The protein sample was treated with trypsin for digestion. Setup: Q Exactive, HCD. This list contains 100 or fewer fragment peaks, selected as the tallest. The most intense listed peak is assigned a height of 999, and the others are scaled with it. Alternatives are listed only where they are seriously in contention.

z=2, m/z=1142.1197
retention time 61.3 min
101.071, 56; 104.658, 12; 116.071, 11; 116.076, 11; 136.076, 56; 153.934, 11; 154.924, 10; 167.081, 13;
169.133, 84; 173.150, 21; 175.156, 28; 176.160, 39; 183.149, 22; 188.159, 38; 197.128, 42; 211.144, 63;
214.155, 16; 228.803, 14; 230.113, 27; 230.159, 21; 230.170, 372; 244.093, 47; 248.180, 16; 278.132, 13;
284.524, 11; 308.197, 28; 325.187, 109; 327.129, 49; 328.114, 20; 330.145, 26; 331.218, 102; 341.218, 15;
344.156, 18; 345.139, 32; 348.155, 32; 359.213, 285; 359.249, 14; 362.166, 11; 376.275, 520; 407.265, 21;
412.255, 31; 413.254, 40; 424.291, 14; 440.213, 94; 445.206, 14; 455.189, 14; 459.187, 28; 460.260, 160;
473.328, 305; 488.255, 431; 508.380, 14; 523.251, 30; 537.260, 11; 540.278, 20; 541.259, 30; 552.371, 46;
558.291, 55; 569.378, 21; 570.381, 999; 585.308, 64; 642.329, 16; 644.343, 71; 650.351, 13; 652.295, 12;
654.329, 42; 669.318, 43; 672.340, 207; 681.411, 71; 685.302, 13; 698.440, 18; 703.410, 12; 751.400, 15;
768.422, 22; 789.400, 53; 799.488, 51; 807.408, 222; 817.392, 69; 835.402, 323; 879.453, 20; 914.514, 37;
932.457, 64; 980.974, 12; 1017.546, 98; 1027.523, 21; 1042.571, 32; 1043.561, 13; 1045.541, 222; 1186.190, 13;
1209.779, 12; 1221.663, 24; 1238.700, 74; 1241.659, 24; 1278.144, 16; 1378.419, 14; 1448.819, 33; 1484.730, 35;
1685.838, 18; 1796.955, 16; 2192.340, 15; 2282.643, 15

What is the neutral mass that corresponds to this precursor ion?
Take the m/z, subtract 1.00728, multiply what remains by 2, and you get 2282.225 Da.

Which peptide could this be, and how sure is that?
- (+229.16)-EEPSYPLPVQDTQPPK(+229.16) (near certain, 99%)

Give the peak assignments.
y3 (570.381), y1 (376.275), b2 (488.255), tag ion (230.170), b5 (835.402), y2 (473.328), b1 (359.213), a5 (807.408), b7 (1045.541), b4 (672.340), a2 (460.260), int PVQ (325.187), a1 (331.218), a7 (1017.546), int PVQD (440.213), int PV-CO (169.133), y9 (1238.700), y4-NH3 (681.411), a4 (644.343), b5-H2O (817.392), b6 (932.457), b3 (585.308), int PL (211.144), Imm-Y (136.076), Imm-Q (101.071), int PSYPL (558.291), y5 (799.488), int QDT-H2O (327.129), int QD (244.093), y3-H2O (552.371), int PVQDTQ (669.318), int PV (197.128), b4-H2O (654.329), y6 (914.514), y11 (1448.819), y7 (1042.571), int QDT (345.139), int PSY (348.155), int PVQDT (541.259), int PLP (308.197), int TQ (230.113), int PSY-H2O (330.145), y9-NH3 (1221.663), b9 (1241.659), int PL-CO (183.149), int PLPV (407.265), b7-H2O (1027.523), y4 (698.440), y1-NH3 (359.249), int PSYP (445.206), int PLPVQD (650.351)

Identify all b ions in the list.
b1, b2, b3, b4, b5, b6, b7 and b9.